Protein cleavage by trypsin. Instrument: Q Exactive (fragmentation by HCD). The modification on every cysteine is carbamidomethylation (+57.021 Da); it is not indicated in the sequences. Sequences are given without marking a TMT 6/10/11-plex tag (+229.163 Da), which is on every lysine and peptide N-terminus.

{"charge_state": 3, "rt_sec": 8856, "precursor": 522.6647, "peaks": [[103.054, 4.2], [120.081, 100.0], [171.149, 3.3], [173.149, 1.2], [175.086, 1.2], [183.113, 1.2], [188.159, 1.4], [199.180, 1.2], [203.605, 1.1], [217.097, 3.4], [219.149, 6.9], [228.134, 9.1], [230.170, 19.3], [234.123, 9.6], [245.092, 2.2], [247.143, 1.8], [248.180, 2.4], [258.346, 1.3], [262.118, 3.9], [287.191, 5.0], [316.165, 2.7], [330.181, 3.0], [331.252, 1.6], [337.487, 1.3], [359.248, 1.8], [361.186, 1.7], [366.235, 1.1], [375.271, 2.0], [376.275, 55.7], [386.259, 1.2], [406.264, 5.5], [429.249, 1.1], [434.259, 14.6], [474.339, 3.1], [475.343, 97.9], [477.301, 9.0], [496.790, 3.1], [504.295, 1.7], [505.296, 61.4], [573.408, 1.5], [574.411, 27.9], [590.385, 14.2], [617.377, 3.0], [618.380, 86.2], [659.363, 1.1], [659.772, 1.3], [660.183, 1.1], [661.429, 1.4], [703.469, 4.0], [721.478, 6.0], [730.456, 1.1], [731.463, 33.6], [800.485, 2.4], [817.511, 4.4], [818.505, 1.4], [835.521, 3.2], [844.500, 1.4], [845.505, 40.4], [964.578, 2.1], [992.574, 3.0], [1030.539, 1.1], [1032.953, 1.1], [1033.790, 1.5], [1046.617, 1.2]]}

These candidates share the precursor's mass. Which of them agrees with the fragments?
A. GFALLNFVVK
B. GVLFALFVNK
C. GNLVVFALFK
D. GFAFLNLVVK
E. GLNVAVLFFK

A = GFALLNFVVK.

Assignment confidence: 0.99
Explained peaks: 120.08 is immonium F, 219.15 is internal FV-CO, 228.13 is internal LN, 230.17 is intact tag, 234.12 is internal NF-CO, 247.14 is internal FV, 262.12 is internal NF, 287.19 is b1, 359.25 is y1-NH3, 361.19 is internal NFV, 376.28 is y1, 406.26 is a2, 434.26 is b2, 475.34 is y2, 477.30 is a3, 505.30 is b3, 574.41 is y3, 590.39 is a4, 618.38 is b4, 703.47 is y4-H2O, 721.48 is y4, 731.46 is b5, 817.51 is a6, 835.52 is y5, 845.51 is b6, 964.58 is a7, 992.57 is b7